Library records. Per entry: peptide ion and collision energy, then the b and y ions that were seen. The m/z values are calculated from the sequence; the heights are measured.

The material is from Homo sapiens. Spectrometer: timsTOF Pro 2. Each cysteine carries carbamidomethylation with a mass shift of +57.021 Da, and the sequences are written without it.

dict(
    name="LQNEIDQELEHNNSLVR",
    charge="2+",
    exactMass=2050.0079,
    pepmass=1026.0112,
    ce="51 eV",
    data={485.235: (100, "b4"), 702.389: (85, "y6"), 839.448: (17, "y7"), 841.405: (44, "b7"), 968.491: (58, "y8"), 1338.676: (28, "y11"), 1566.787: (26, "y13")}
)

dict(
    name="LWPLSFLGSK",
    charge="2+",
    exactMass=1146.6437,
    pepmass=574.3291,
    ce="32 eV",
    data={291.166: (78, "y3"), 300.171: (59, "b2"), 551.319: (75, "y5"), 638.351: (67, "y6"), 751.435: (31, "y7"), 848.488: (100, "y8")}
)

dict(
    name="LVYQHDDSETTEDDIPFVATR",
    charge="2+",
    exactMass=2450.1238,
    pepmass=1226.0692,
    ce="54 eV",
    data={347.204: (100, "y3"), 504.282: (75, "b4"), 690.393: (66, "y6"), 756.367: (37, "b6"), 803.477: (33, "y7"), 871.394: (53, "b7"), 918.504: (49, "y8"), 1162.574: (58, "y10"), 1263.622: (72, "y11"), 1364.669: (21, "y12")}
)

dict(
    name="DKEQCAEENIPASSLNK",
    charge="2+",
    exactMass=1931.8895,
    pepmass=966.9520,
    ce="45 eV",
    data={244.129: (45, "b2"), 501.230: (31, "b4"), 619.341: (32, "y6"), 716.394: (100, "y7"), 732.298: (24, "b6"), 829.478: (39, "y8"), 943.521: (42, "y9"), 1072.563: (35, "y10"), 1104.426: (5, "b9"), 1217.510: (36, "b10"), 1272.643: (40, "y12"), 1385.600: (37, "b12")}
)

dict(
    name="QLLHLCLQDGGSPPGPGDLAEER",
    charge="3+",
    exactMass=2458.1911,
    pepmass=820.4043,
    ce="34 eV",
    data={492.293: (28, "b4"), 504.241: (37, "y4"), 520.754: (60, "y10^2"), 561.292: (34, "b9^2"), 569.280: (100, "y11^2"), 605.377: (16, "b5"), 612.796: (36, "y12^2"), 617.325: (25, "y5"), 618.314: (40, "b11^2"), 641.307: (29, "y13^2"), 661.830: (31, "b12^2"), 669.818: (24, "y14^2"), 710.356: (24, "b13^2"), 732.352: (18, "y6"), 765.408: (23, "b6"), 791.361: (19, "y16^2"), 878.492: (35, "b7"), 886.427: (17, "y8"), 943.448: (27, "y9"), 984.460: (10, "y19^2"), 1040.501: (22, "y10"), 1137.553: (20, "y11"), 1178.599: (12, "b10"), 1224.585: (15, "y12"), 1322.652: (14, "b12"), 1338.628: (17, "y14")}
)

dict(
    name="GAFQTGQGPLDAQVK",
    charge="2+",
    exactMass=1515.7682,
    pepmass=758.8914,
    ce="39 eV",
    data={276.134: (68, "b3"), 445.277: (65, "y4"), 505.241: (70, "b5"), 560.304: (100, "y5"), 690.321: (62, "b7"), 770.441: (72, "y7"), 827.462: (79, "y8"), 844.395: (25, "b9"), 957.479: (37, "b10"), 1012.542: (46, "y10"), 1072.506: (61, "b11"), 1113.590: (78, "y11")}
)

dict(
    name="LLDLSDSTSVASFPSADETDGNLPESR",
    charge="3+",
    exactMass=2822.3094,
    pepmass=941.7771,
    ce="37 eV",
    data={455.286: (89, "b4"), 488.246: (42, "y4"), 542.318: (70, "b5"), 616.773: (42, "y11^2"), 657.345: (6, "b6"), 744.334: (100, "y14^2"), 744.377: (28, "b7"), 817.868: (53, "y15^2"), 845.425: (43, "b8"), 861.384: (88, "y16^2"), 887.422: (38, "y8"), 896.903: (50, "y17^2"), 932.457: (24, "b9"), 988.469: (43, "y9"), 1031.526: (48, "b10"), 1040.477: (11, "y20^2"), 1102.563: (40, "b11"), 1336.663: (47, "b13"), 1390.608: (36, "y13")}
)

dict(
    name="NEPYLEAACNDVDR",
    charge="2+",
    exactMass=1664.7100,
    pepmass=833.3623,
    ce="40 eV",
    data={244.093: (57, "b2"), 504.209: (81, "b4"), 504.241: (7, "y4"), 618.284: (31, "y5"), 746.336: (29, "b6"), 778.315: (100, "y6"), 849.352: (55, "y7"), 920.389: (69, "y8"), 1049.432: (56, "y9"), 1162.516: (21, "y10"), 1325.579: (27, "y11"), 1422.632: (17, "y12")}
)

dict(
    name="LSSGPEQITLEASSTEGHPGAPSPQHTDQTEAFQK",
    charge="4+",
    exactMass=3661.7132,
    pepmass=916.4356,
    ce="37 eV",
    data={493.277: (27, "y4"), 571.272: (100, "b6"), 602.783: (65, "y10^2"), 622.320: (48, "y5"), 699.331: (31, "b7"), 715.339: (74, "y12^2"), 807.381: (61, "y14^2"), 812.415: (80, "b8"), 842.900: (46, "y15^2"), 851.426: (25, "y7"), 912.934: (58, "b18^2"), 913.463: (33, "b9"), 919.937: (41, "y17^2"), 961.461: (51, "b19^2"), 966.453: (26, "y8"), 988.466: (49, "y18^2"), 1016.977: (35, "y19^2"), 1025.490: (46, "b21^2"), 1067.500: (35, "y9"), 1081.499: (21, "y20^2"), 1117.532: (48, "b23^2"), 1132.022: (36, "y21^2"), 1175.538: (28, "y22^2"), 1204.559: (34, "y10"), 1254.573: (43, "y24^2"), 1319.094: (26, "y25^2"), 1375.636: (61, "y26^2"), 1426.160: (69, "y27^2"), 1482.702: (31, "y28^2")}
)

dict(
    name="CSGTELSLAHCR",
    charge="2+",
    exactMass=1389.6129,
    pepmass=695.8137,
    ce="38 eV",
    data={335.150: (68, "y2"), 472.209: (100, "y3"), 543.246: (31, "y4"), 656.330: (6, "y5"), 743.362: (95, "y6"), 848.382: (25, "b8"), 856.446: (31, "y7"), 985.488: (32, "y8"), 1056.478: (33, "b10"), 1086.536: (15, "y9"), 1143.557: (44, "y10")}
)

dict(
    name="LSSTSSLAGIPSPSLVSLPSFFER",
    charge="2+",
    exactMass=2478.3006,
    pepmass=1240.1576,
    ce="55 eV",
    data={451.230: (52, "y3"), 563.267: (65, "b6"), 598.298: (82, "y4"), 676.351: (100, "b7"), 747.388: (34, "b8"), 782.383: (91, "y6"), 804.410: (46, "b9"), 895.467: (62, "y7"), 917.494: (62, "b10"), 982.499: (31, "y8"), 1081.568: (50, "y9"), 1101.579: (97, "b12"), 1194.652: (34, "y10"), 1497.816: (64, "b16"), 1562.821: (36, "y14")}
)

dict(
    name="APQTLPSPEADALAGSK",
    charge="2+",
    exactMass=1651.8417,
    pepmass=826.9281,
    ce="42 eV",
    data={291.166: (34, "y3"), 362.203: (54, "y4"), 398.203: (36, "b4"), 511.287: (100, "b5"), 546.325: (62, "y6"), 661.352: (18, "y7"), 732.389: (38, "y8"), 861.431: (60, "y9"), 921.468: (35, "b9"), 958.484: (30, "y10"), 1107.532: (28, "b11"), 1142.569: (45, "y12"), 1255.653: (20, "y13"), 1356.701: (21, "y14")}
)

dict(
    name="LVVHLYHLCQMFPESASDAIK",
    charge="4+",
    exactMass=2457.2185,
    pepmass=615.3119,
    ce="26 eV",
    data={312.228: (16, "b3"), 331.234: (18, "y3"), 459.232: (57, "y9^2"), 488.292: (26, "b8^2"), 532.767: (24, "y10^2"), 533.293: (19, "y5"), 568.308: (24, "b9^2"), 604.330: (18, "y6"), 632.337: (44, "b10^2"), 691.362: (61, "y7"), 697.857: (82, "b11^2"), 725.434: (25, "b6"), 771.391: (69, "b12^2"), 819.918: (19, "b13^2"), 820.405: (49, "y8"), 884.439: (19, "b14^2"), 917.457: (100, "y9"), 975.577: (8, "b8"), 1100.022: (21, "b19^2"), 1135.608: (16, "b9"), 1263.667: (15, "b10")}
)

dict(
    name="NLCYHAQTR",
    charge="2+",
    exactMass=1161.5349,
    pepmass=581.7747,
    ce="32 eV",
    data={388.165: (65, "b3"), 404.225: (48, "y3"), 475.262: (39, "y4"), 612.321: (100, "y5"), 688.287: (12, "b5"), 759.324: (44, "b6"), 775.385: (42, "y6"), 887.383: (34, "b7"), 935.415: (69, "y7"), 1048.499: (40, "y8")}
)